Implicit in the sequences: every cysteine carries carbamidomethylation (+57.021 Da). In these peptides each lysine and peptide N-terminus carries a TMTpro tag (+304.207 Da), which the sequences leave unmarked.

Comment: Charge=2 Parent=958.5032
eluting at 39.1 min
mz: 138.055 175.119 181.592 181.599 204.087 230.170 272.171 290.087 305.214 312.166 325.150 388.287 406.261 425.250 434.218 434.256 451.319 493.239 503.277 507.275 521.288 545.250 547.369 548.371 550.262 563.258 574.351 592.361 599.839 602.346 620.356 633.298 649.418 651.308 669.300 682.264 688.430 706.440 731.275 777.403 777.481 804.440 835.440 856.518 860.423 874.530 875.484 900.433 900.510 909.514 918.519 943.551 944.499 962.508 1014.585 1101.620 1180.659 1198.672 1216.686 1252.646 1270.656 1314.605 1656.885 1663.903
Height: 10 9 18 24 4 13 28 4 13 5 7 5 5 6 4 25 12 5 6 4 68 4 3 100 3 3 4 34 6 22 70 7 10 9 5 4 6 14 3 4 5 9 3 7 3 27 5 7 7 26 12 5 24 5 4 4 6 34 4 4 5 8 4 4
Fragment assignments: 305.214 tag ion; 406.261 a1; 434.256 b1; 451.319 y1; 503.277 b2-18; 521.288 b2; 548.371 y2; 592.361 a3; 599.839 y10-98^2+; 602.346 b3-18; 620.356 b3; 649.418 y3; 688.430 y4-18; 706.440 y4; 777.481 y5; 804.440 b5; 856.518 y6-18; 874.530 y6; 875.484 b6; 909.514 precursor-98^2+; 943.551 y7-98; 944.499 b7-98; 1014.585 y8-98; 1101.620 y9-98; 1198.672 y10-98; 1270.656 b11-98
Suggested sequence: ESVPSAS[Phospho]PAGTPK
Chance of being right: 0.99
Modified residues: phosphorylation on S7; Molecular formula: C68[13C]14H137N16[15N]4O29P; Calculated mass: 1914.9949 Da; Precursor error: -1.6 ppm; Bond coverage: 11 of 12; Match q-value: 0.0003; Precursor neutral mass: 1914.992 Da

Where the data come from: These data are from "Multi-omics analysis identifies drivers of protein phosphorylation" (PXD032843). Taxon: Mus musculus. The protease here was trypsin. Fragmented using HCD.